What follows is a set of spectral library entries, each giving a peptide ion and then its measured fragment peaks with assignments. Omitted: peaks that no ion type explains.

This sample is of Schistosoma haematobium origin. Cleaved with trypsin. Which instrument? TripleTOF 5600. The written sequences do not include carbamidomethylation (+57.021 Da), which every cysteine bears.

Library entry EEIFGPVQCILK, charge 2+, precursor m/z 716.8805
1174.664(154) <y10>
1061.586(999) <y9>
914.513(74) <y8>
857.495(808) <y7>
760.441(78) <y6>
711.383(46) <int PVQCIL>
661.369(302) <y5>
644.352(109) <y5-NH3>
598.304(91) <int PVQCI>
576.268(35) <b5>
558.264(50) <b5-H2O>
548.271(27) <a5>
533.314(227) <y4>
501.236(69) <b4-H2O>
485.219(104) <int PVQC>
402.180(76) <int QCI>
401.216(44) <int FGPV>
382.211(79) <int GPVQ>
373.279(40) <y3>
372.177(307) <b3>
354.166(190) <b3-H2O>
325.187(130) <int PVQ>
289.095(56) <int QC>
274.122(52) <int CI>
261.160(43) <int IF>
260.197(99) <y2>
259.093(891) <b2>
254.150(59) <int GPV>
246.126(54) <int CI-CO>
243.134(26) <int EI>
241.082(240) <b2-H2O>
233.167(99) <int IF-CO>
231.097(396) <a2>
225.123(25) <int EI-H2O>
215.140(62) <int EI-CO>
197.128(42) <int PV>
169.134(64) <int PV-CO>
155.083(47) <int GP>
147.112(68) <y1>
130.087(37) <y1-NH3>
129.101(40) <y1-H2O>
120.081(272) <imm(F)>
102.056(47) <a1>
Conf.: near certain

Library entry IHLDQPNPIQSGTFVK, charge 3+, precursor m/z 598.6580
1028.545(47) <b9>
1000.567(85) <a9>
976.554(204) <y9>
915.474(138) <b8>
879.500(105) <y8>
818.420(173) <b7>
801.401(36) <b7-NH3>
790.427(41) <a7>
766.413(999) <y7>
749.385(321) <y7-NH3>
748.399(142) <y7-H2O>
638.351(292) <y6>
607.324(810) <b5>
594.314(39) <y11^2>
590.301(67) <b5-NH3>
551.319(86) <y5>
494.294(33) <y4>
494.239(97) <int HLDQ>
479.264(162) <b4>
366.178(37) <int HLD>
364.236(141) <b3>
339.203(46) <int PIQ>
251.150(252) <b2>
246.180(52) <y2>
223.154(50) <a2>
212.103(185) <int PN>
211.145(44) <int PI>
183.149(95) <int PI-CO>
147.114(62) <y1>
120.080(69) <imm(F)>
110.070(90) <imm(H)>
101.070(44) <imm(Q)>
Conf.: near certain

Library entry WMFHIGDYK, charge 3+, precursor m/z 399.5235
1196.560(999) <p>
879.439(203) <y7>
732.371(68) <y6>
602.248(75) <b4>
595.306(299) <y5>
482.227(122) <y4>
444.190(126) <b7^2>
423.203(176) <int HIGD>
416.179(136) <int MFH>
366.692(99) <y6^2>
310.177(782) <y2>
286.143(122) <int IGD>
147.111(68) <y1>
130.088(72) <y1-NH3>
129.103(108) <y1-H2O>
110.069(122) <imm(H)>
Conf.: near certain

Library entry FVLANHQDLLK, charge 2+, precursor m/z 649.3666
1297.734(999) <p>
1151.620(46) <b10>
1150.662(41) <y10>
1051.592(402) <y9>
1038.529(78) <b9>
1034.570(60) <y9-NH3>
938.513(403) <y8>
925.458(78) <b8>
908.433(28) <b8-NH3>
867.475(184) <y7>
810.433(32) <b7>
792.410(107) <b7-H2O>
753.428(132) <y6>
682.360(29) <b6>
616.369(65) <y5>
599.341(52) <y5-NH3>
495.193(42) <int NHQD>
494.239(46) <int HQDL>
488.314(42) <y4>
436.231(35) <int LANH>
431.267(30) <b4>
381.154(59) <int HQD>
373.282(58) <y3>
360.230(63) <b3>
357.179(46) <int QDL>
323.146(37) <int ANH>
284.199(30) <int VLA>
260.197(74) <y2>
247.145(260) <b2>
219.149(368) <a2>
147.113(89) <y1>
130.086(61) <y1-NH3>
129.102(104) <y1-H2O>
120.081(558) <imm(F)>
110.071(57) <imm(H)>
Conf.: near certain

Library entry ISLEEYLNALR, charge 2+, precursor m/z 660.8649
1320.725(162) <p>
1207.631(17) <y10>
1189.615(14) <y10-H2O>
1120.605(70) <y9>
1103.585(20) <y9-NH3>
1033.535(16) <b9>
1007.525(999) <y8>
990.488(28) <y8-NH3>
989.511(135) <y8-H2O>
878.479(960) <y7>
860.472(89) <y7-H2O>
848.444(12) <b7>
749.435(696) <y6>
735.359(44) <b6>
732.409(23) <y6-NH3>
717.352(31) <b6-H2O>
707.365(14) <a6>
586.370(370) <y5>
572.293(40) <b5>
569.343(27) <y5-NH3>
554.286(19) <b5-H2O>
544.301(17) <a5>
535.242(25) <int LEEY>
473.285(304) <y4>
462.235(18) <int YLNA>
459.208(73) <int SLEE>
456.257(59) <y4-NH3>
443.252(62) <b4>
425.242(17) <b4-H2O>
422.157(34) <int EEY>
415.255(31) <a4>
406.200(11) <int EYL>
404.148(27) <int EEY-H2O>
391.198(23) <int YLN>
388.189(15) <int EYL-H2O>
372.177(72) <int LEE>
359.241(86) <y3>
342.215(19) <y3-NH3>
330.168(74) <int SLE>
314.207(28) <b3>
312.155(25) <int SLE-H2O>
299.171(45) <int LNA>
296.197(168) <b3-H2O>
293.113(24) <int EY>
288.203(58) <y2>
277.155(16) <int YL>
271.176(34) <y2-NH3>
265.117(24) <int EY-CO>
259.091(80) <int EE>
249.159(23) <int YL-CO>
243.133(120) <int LE>
241.082(23) <int EE-H2O>
231.096(19) <int EE-CO>
228.135(23) <int LN>
215.139(80) <int LE-CO>
201.123(147) <b2>
183.112(34) <b2-H2O>
175.118(73) <y1>
173.128(153) <a2>
158.091(12) <y1-NH3>
136.074(31) <imm(Y)>
102.054(13) <imm(E)>
Conf.: near certain